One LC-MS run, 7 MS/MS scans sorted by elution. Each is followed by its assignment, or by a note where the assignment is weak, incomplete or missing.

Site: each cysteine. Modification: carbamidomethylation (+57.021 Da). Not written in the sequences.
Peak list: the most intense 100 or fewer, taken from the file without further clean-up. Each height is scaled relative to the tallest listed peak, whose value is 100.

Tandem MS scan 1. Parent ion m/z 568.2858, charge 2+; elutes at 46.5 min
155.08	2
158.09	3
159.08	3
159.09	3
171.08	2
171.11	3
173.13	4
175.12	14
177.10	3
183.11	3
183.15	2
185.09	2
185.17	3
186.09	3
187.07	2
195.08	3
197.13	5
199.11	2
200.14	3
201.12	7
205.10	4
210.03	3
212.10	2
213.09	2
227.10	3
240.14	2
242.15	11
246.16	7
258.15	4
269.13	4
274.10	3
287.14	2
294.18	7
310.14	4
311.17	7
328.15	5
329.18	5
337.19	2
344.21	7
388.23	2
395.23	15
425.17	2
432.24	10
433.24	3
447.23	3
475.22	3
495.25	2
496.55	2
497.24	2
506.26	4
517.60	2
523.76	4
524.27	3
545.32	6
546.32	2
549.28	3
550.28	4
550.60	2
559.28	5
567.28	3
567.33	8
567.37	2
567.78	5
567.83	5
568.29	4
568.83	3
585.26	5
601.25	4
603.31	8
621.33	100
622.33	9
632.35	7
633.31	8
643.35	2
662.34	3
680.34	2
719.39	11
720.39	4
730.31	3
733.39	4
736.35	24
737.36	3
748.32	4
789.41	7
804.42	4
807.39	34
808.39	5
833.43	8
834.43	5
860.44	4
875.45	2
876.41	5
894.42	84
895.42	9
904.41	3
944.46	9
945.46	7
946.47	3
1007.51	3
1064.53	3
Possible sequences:
  AGLSADPETFK (firm, 99%)
Theoretical neutral mass: 1134.5557 Da | Matched intensity: 61% | Cleavages seen: 8 of 10 | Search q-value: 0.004 | Peptide ends: one end was not made by the enzyme | Order taken from the database: P7-E8, F10-K11
Peak annotations: 159.08 SA internal, 171.11 GL internal, 173.13 LS-CO internal, 183.11 LS-H2O internal, 185.09 DP-CO internal, 187.07 AD internal, 199.11 PE-CO internal, 201.12 LS internal, 213.09 DP internal, 227.10 PE internal, 240.14 GLS-H2O internal, 242.15 b3+, 258.15 GLS internal, 274.10 SAD internal, 294.18 y2+, 310.14 PET-H2O internal, 328.15 PET internal, 329.18 b4+, 395.23 y3+, 475.22 PETF internal, 495.25 y9-H2O++, 497.24 b6-H2O+, 506.26 y4-H2O+, 523.76 y10-H2O++, 524.27 y10-H2O++ 13C, 559.28 precursor-H2O++, 568.29 precursor++, 603.31 y5-H2O+, 621.33 y5+, 622.33 y5+ 13C, 736.35 y6+, 737.36 y6+ 13C, 807.39 y7+, 808.39 y7+ 13C, 876.41 y8-H2O+, 894.42 y8+, 895.42 y8+ 13C, 1007.51 y9+, 1064.53 y10+

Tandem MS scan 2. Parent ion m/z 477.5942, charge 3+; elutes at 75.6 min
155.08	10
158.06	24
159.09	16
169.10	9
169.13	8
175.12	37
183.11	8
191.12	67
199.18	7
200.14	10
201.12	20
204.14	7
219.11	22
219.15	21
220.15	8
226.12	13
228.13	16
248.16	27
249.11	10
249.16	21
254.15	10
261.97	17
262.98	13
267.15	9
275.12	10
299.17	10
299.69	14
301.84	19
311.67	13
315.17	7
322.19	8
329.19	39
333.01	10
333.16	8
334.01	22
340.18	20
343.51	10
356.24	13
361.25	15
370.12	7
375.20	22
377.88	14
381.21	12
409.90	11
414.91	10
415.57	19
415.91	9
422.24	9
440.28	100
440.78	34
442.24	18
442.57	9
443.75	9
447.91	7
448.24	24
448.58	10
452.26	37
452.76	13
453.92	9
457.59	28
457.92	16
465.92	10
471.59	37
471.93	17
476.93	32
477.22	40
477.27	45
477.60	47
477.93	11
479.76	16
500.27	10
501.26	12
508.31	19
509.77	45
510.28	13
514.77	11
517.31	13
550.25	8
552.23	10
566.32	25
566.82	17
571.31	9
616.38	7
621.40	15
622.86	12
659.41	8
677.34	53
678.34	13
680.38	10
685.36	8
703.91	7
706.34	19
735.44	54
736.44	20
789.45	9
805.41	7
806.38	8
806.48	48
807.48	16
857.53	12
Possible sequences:
  ADILDPALLRPGR with an aluminium ion in place of three protons (+23.958 Da) (unlocalised) (good, 90%)
Protein: AAA+ ATPase domain-containing protein (CHLRE_17g720050v5, A8J6C7) | Protein's organism: Chlamydomonas reinhardtii
Peak annotations: 175.12 y1+, 299.69 y5++, 329.19 y3+, 356.24 y6++, 377.88 y10+++, 415.57 y11+++, 415.91 y11+++ 13C, 440.28 y8++, 440.78 y8++ 13C, 453.92 y12+++, 471.59 precursor-H2O+++, 471.93 precursor-H2O+++ 13C, 477.60 precursor+++, 477.93 precursor+++ 13C, 501.26 y9-NH3++, 509.77 y9++, 510.28 y9++ 13C, 552.23 b5+, 566.32 y10++, 566.82 y10++ 13C, 622.86 y11++, 680.38 y12++

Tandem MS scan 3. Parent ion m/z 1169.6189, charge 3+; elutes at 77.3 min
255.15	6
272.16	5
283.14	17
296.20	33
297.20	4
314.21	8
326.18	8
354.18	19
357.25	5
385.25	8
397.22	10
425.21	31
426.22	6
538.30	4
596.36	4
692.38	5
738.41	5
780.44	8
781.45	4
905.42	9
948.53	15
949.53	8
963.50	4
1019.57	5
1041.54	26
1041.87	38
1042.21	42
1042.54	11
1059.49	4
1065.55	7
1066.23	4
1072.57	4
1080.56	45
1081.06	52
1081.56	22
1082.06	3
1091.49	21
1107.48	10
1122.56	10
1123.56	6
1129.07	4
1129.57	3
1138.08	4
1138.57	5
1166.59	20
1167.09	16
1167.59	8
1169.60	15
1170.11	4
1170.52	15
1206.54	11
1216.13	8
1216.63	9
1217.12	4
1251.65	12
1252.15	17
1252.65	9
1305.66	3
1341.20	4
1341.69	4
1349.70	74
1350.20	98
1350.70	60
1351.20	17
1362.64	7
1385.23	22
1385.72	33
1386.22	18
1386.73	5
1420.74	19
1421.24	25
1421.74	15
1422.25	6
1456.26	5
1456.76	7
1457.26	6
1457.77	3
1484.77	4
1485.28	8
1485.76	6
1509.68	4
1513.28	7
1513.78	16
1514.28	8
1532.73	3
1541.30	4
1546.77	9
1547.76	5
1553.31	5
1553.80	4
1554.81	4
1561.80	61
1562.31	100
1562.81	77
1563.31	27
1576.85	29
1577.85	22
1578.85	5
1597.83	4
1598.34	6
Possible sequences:
  LSLAPGGAAAPVAVGDTNRPN(+0.98)GLTTGGAAPAPSGPVAPR (good, 90%)
  LSLAPGGAAAPVAVGDTN(+0.98)RPNGLTTGGAAPAPSGPVAPR (speculative, 5%)
These differ only in where the modification sits.
Theoretical neutral mass: 3505.8277 Da | Matched intensity: 79% | Cleavages seen: 17 of 38 | Protein: Uncharacterized protein (CHLRE_04g221550v5, A0A2K3DUD0) | Protein's organism: Chlamydomonas reinhardtii | Order taken from the database: L1-L3, G6-A8, P11-V12, T17-N21, G22-A28, P30-A31, P32-S33, P35-R39
Peak annotations, taking the likeliest candidate: 255.15 y2-NH3+, 272.16 SLA internal, 283.14 APGG internal, 296.20 b3-H2O+, 297.20 b3-H2O+ 13C, 314.21 b3+, 326.18 y3-NH3+, 354.18 PGGAA internal, 357.25 a4+, 385.25 b4+, 425.21 PGGAAA internal, 426.22 PGGAAA internal 13C, 596.36 y6+, 738.41 b9+, 780.44 y8+, 781.45 y8+ 13C, 948.53 y10+, 949.53 y10+ 13C, 1019.57 y11+, 1080.56 y23++, 1081.06 y23++ 13C, 1081.56 y23++ 13C2, 1082.06 y23++ 13C3, 1129.07 y24-H2O++, 1129.57 y24-H2O++ 13C, 1138.08 y24++, 1138.57 y24++ 13C, 1166.59 y25++, 1167.09 y25++ 13C, 1167.59 y25++ 13C2, 1216.13 y26++, 1216.63 y26++ 13C, 1217.12 y26++ 13C2, 1251.65 y27++, 1252.15 y27++ 13C, 1252.65 y27++ 13C2, 1349.70 y29++, 1350.20 y29++ 13C, 1350.70 y29++ 13C2, 1351.20 y29++ 13C3, 1385.23 y30++, 1385.72 y30++ 13C, 1386.22 y30++ 13C2, 1386.73 y30++ 13C3, 1420.74 y31++, 1421.24 y31++ 13C, 1421.74 y31++ 13C2, 1422.25 y31++ 13C3, 1456.26 b33++, 1456.76 b33++ 13C, 1457.26 b33++ 13C2, 1457.77 b33++ 13C3, 1484.77 b34++, 1485.28 b34++ 13C, 1485.76 b34++ 13C2, 1513.28 y34++, 1513.78 y34++ 13C, 1514.28 y34++ 13C2, 1561.80 y35++, 1562.31 y35++ 13C, 1562.81 y35++ 13C2, 1563.31 y35++ 13C3, 1576.85 y18+, 1577.85 y18+ 13C, 1578.85 y18+ 13C2

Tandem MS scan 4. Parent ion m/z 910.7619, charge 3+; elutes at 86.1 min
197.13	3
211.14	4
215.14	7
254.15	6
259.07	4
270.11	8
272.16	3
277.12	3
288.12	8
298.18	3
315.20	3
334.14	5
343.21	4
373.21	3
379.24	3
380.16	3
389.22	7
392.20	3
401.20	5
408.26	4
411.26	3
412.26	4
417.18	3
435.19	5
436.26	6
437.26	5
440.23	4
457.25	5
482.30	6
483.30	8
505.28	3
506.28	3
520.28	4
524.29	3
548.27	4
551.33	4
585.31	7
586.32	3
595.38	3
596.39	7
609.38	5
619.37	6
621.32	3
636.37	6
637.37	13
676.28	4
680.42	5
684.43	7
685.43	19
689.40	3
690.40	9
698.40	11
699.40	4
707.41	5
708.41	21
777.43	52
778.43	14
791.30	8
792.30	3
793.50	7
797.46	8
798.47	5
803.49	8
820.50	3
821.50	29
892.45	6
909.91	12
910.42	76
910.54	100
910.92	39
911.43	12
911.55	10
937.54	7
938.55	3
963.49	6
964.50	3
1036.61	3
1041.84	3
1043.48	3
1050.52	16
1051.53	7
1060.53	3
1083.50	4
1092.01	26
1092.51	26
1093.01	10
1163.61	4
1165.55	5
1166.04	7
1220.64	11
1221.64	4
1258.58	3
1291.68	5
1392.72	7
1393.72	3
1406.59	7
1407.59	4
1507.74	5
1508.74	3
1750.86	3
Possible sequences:
  LTGEFPGDYGWDTAGLSADPETFKR (firm, 99%)
Theoretical neutral mass: 2729.2609 Da | Matched intensity: 35% | Cleavages seen: 16 of 24 | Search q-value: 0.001 | Peptide ends: one end was not made by the enzyme | Order taken from the database: L1-T2, G7-Y9, G10-W11, P20-E21, T22-R25
Peak annotations: 197.13 b2-H2O+, 215.14 b2+, 254.15 b3-H2O+, 270.11 PGD internal, 272.16 b3+, 288.12 TGE internal, 334.14 GEF internal, 373.21 a4+, 389.22 y6++, 401.20 b4+, 417.18 FPGD internal, 435.19 TGEF internal, 520.28 a5+, 548.27 b5+, 551.33 y4+, 676.28 PGDYGW internal, 777.43 y6+, 778.43 y6+ 13C, 892.45 y7+, 963.49 y8+, 964.50 y8+ 13C, 1043.48 y19++, 1050.52 y9+, 1051.53 y9+ 13C, 1083.50 y20-NH3++, 1092.01 y20++, 1092.51 y20++ 13C, 1093.01 y20++ 13C2, 1163.61 y10+, 1165.55 y21++, 1166.04 y21++ 13C, 1220.64 y11+, 1221.64 y11+ 13C, 1258.58 y23++, 1291.68 y12+, 1392.72 y13+, 1393.72 y13+ 13C, 1507.74 y14+, 1508.74 y14+ 13C, 1750.86 y16+

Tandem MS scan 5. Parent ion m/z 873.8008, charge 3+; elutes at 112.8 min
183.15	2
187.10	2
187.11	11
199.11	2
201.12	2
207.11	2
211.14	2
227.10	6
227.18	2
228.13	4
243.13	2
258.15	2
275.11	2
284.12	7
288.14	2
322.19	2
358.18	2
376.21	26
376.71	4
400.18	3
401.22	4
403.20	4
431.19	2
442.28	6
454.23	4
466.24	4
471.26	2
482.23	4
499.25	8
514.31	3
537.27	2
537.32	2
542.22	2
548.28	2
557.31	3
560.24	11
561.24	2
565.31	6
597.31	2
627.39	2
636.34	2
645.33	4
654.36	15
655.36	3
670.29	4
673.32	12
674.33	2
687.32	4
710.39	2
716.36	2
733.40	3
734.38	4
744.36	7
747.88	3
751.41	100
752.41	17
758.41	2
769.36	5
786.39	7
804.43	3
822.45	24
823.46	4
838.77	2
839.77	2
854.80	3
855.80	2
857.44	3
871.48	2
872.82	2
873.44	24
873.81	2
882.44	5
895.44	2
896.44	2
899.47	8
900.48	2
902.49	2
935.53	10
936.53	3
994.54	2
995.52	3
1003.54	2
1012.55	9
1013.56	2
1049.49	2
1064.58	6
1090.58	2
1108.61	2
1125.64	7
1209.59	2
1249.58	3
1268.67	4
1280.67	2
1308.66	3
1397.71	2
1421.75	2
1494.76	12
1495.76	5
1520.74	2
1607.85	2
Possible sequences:
  GDLNVGMVLILPEGFELAPPDRVPA (firm, 99%)
Theoretical neutral mass: 2618.3778 Da | Matched intensity: 79% | Cleavages seen: 18 of 24 | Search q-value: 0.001 | Protein: Cytochrome f (petA, P23577) | Protein's organism: Chlamydomonas reinhardtii | Peptide ends: one end was not made by the enzyme | Order taken from the database: D2-N4, G6-M7, G14-F15, R22-V23, P24-A25
Peak annotations: 183.15 LP-CO internal, 187.11 y2+, 199.11 PE-CO internal, 211.14 LP internal, 227.10 PE internal, 227.18 LI internal, 228.13 LN internal, 243.13 EL internal, 258.15 a3+, 284.12 PEG internal, 288.14 VGM internal, 376.21 y7++, 376.71 y7++ 13C, 400.18 b4+, 401.22 GMVL internal, 431.19 PEGF internal, 442.28 y4+, 466.24 PPDR internal, 471.26 a5+, 482.23 b5-NH3+, 499.25 b5+, 557.31 y5+, 560.24 PEGFE internal, 561.24 PEGFE internal 13C, 565.31 PPDRV internal, 636.34 y6-H2O+, 654.36 y6+, 655.36 y6+ 13C, 670.29 b7-NH3+, 673.32 PEGFEL internal, 674.33 PEGFEL internal 13C, 687.32 b7+, 733.40 y7-H2O+, 734.38 y7-NH3+, 747.88 y14++, 751.41 y7+, 752.41 y7+ 13C, 769.36 b8-NH3+, 786.39 b8+, 804.43 y15++, 822.45 y8+, 823.46 y8+ 13C, 854.80 y24+++, 882.44 b9-NH3+, 899.47 b9+, 900.48 b9+ 13C, 935.53 y9+, 936.53 y9+ 13C, 994.54 b10-H2O+, 995.52 b10-NH3+, 1012.55 b10+, 1013.56 b10+ 13C, 1064.58 y10+, 1108.61 b11-NH3+, 1125.64 b11+, 1268.67 y12+, 1397.71 y13+, 1494.76 y14+, 1495.76 y14+ 13C, 1607.85 y15+

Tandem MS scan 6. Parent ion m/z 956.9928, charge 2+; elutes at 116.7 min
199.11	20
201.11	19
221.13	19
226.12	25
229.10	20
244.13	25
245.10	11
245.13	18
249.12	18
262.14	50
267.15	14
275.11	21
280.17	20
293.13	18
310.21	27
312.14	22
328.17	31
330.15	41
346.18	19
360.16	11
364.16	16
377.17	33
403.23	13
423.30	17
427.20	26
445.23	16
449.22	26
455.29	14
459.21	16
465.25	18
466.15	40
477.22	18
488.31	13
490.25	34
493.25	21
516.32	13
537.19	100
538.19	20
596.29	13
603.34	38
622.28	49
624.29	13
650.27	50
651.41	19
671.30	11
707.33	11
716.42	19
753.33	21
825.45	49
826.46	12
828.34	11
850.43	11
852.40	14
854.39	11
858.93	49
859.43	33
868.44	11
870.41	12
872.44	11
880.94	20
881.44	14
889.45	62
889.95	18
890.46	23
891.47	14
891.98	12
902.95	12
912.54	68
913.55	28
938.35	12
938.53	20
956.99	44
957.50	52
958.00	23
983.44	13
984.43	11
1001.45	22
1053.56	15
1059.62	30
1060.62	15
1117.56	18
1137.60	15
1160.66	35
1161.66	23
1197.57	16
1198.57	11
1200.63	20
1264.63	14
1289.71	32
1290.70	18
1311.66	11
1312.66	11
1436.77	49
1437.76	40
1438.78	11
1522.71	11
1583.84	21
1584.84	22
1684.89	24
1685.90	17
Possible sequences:
  MPTFFETFPVLLLDKD (firm, 99%)
Theoretical neutral mass: 1911.9692 Da | Matched intensity: 46% | Cleavages seen: 12 of 15 | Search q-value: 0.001 | Protein: Photosystem II CP47 reaction center protein (psbB, P37255) | Protein's organism: Chlamydomonas reinhardtii | Peptide ends: one end was not made by the enzyme | Order taken from the database: M1-P2, P9-V10, K15-D16
Peak annotations: 201.11 a2+, 229.10 b2+, 244.13 y2-H2O+, 262.14 y2+, 310.21 PVL internal, 312.14 b3-H2O+, 328.17 PTF-H2O internal, 330.15 b3+, 346.18 PTF internal, 377.17 y3+, 423.30 PVLL internal, 449.22 a4+, 455.29 LLLD internal, 459.21 b4-H2O+, 477.22 b4+, 490.25 y4+, 493.25 PTFF internal, 596.29 a5+, 603.34 y5+, 624.29 b5+, 651.41 PVLLLD internal, 716.42 y6+, 753.33 b6+, 912.54 y8+, 913.55 y8+ 13C, 983.44 b8-H2O+, 984.43 b8-H2O+ 13C, 1001.45 b8+, 1059.62 y9+, 1060.62 y9+ 13C, 1160.66 y10+, 1161.66 y10+ 13C, 1197.57 b10+, 1198.57 b10+ 13C, 1289.71 y11+, 1290.70 y11+ 13C, 1436.77 y12+, 1437.76 y12+ 13C, 1438.78 y12+ 13C2, 1583.84 y13+, 1584.84 y13+ 13C, 1684.89 y14+, 1685.90 y14+ 13C

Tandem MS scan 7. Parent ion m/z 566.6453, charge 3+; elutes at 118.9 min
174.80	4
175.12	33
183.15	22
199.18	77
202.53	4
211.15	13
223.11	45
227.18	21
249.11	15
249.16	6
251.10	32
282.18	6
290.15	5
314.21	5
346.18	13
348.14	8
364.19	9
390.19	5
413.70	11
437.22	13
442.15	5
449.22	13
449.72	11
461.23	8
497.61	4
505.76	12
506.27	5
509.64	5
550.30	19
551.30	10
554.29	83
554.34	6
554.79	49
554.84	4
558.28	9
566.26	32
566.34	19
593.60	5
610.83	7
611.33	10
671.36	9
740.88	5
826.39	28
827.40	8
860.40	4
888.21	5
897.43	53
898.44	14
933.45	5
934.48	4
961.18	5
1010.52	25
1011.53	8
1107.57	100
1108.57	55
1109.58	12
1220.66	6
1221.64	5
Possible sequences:
  TVLFLNLANDPTIE(-18.01)R (speculative, 20%)
  TVLFLNLAND(-18.01)PTIER (speculative, 10%)
  TVLFLNLANDPT(-18.01)IER (speculative, 5%)
  anything else (fair, 65%)
These differ only in where the modification sits.
Peak annotations, taking the likeliest candidate: 175.12 y1+, 314.21 b3+, 413.70 y7++, 449.22 y8++, 449.72 y8++ 13C, 505.76 y9++, 506.27 y9++ 13C, 671.36 b6-NH3+, 740.88 y13-NH3++, 826.39 y7+, 827.40 y7+ 13C, 897.43 y8+, 898.44 y8+ 13C, 1010.52 y9+, 1011.53 y9+ 13C

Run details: Sample from Chlamydomonas reinhardtii. Proteolysis: trypsin. The mass spectrometer was Orbitrap Exploris 480.